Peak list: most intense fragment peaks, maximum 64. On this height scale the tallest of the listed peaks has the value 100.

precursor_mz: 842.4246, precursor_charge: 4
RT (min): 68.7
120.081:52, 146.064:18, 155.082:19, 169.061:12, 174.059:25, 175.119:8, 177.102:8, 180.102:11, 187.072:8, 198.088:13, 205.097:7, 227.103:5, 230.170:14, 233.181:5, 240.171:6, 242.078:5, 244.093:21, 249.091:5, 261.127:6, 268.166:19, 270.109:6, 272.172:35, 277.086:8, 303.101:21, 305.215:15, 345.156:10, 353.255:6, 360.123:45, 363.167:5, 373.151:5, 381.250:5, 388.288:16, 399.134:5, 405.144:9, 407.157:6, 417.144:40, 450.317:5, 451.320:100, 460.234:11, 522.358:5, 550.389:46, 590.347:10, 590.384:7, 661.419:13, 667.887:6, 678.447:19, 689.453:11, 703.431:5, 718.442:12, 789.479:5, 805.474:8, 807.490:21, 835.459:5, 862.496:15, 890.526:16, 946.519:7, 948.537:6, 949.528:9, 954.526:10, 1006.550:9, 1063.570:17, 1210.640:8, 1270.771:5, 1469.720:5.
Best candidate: [Acetyl]-MEGGFGSDFGGSGSGK[TMTpro]LDPGLIM[Oxidation]EQVK[TMTpro]
How sure: 90%
Alternative assignments: -
Modified residues: acetylation on the N-terminus, a TMTpro tag on K16, oxidation on M23 and a TMTpro tag on K27 | Elemental formula: C134[13C]14H234N32[15N]4O48S2 | Precursor mass error: -2.2 ppm | Share of listed intensity explained: 68% | Backbone bonds with an ion: 10 of 26 | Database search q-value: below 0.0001 | From protein: Mitochondrial import inner membrane translocase subunit Tim13 (TIMM13, Q9Y5L4) | Residues: 1-27 | Measured neutral mass: 3365.669 Da
What each peak is: 120.081 is F immonium, 146.064 is a(1), 155.082 is internal PG, 169.061 is internal EG-H2O, 174.059 is b(1), 177.102 is internal GF-CO, 187.072 is internal EG, 205.097 is internal GF, 244.093 is internal EGG, 249.091 is internal M[Oxidation]E-CO, 261.127 is internal IM[Oxidation], 268.166 is internal PGL, 270.109 is internal DPG, 277.086 is internal M[Oxidation]E, 303.101 is b(2), 305.215 is tag ion, 360.123 is b(3), 381.250 is internal PGLI, 399.134 is b(4)-H2O, 405.144 is internal M[Oxidation]EQ, 407.157 is internal FGSD, 417.144 is b(4), 451.320 is y(1), 550.389 is y(2), 661.419 is y(3)-NH3, 667.887 is y(9)++, 678.447 is y(3), 718.442 is internal GK[TMTpro]LD, 789.479 is y(4)-H2O, 807.490 is y(4), 890.526 is y(5)-CH4SO, 954.526 is y(5), 1270.771 is y(9)-CH4SO

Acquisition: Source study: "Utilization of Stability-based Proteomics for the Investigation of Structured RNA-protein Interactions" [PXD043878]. The sample was taken from Homo sapiens. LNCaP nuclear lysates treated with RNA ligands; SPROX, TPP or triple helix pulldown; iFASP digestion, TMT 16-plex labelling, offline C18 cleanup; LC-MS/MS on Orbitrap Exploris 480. Conditions of this sample: strain: LNCaP; material: nuclear lysate. For digestion, trypsin was used. How were the spectra acquired? On Orbitrap Exploris 480, using HCD.